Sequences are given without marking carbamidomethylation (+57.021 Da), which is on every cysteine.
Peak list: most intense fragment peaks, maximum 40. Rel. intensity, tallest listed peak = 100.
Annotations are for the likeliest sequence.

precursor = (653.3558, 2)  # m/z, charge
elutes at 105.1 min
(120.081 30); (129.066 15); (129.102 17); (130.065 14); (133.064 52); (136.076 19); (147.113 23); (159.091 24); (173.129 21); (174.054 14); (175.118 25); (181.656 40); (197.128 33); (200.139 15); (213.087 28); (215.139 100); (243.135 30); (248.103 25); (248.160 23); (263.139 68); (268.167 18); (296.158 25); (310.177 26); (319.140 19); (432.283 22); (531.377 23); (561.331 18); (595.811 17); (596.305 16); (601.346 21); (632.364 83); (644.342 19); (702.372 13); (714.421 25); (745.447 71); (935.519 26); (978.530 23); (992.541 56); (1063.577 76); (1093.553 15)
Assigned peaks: y1 147.113 | y2 248.160 | y4 432.283 | y5 561.331 | y6 632.364 | y7 745.447 | y8 935.519 | y9 992.541 | y10 1063.577 | b2 243.135 | y1-H2O 129.102 | b3-H2O 296.158 | a2 215.139 | p-H2O++ 644.342 | int AG 129.066 | int GW[Trp->Kynurenin] 248.103 | int AGW[Trp->Kynurenin] 319.140 | immonium W 159.091
Rank 1: ELAGW[Trp->Kynurenin]LAEALTK (0.90)
Formula: C59H96N14O19
Theoretical neutral mass: 1304.6976 Da
Error: -0.4 ppm
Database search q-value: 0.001
Organism: Mycobacterium tuberculosis
Observed mass: 1304.697 Da
Order taken from the database: E1-L2, A9-L10

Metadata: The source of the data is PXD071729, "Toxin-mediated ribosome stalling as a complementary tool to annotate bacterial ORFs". Organism of origin: Mycobacterium tuberculosis H37Rv. Digested with trypsin. The instrument in this experiment was Orbitrap Eclipse.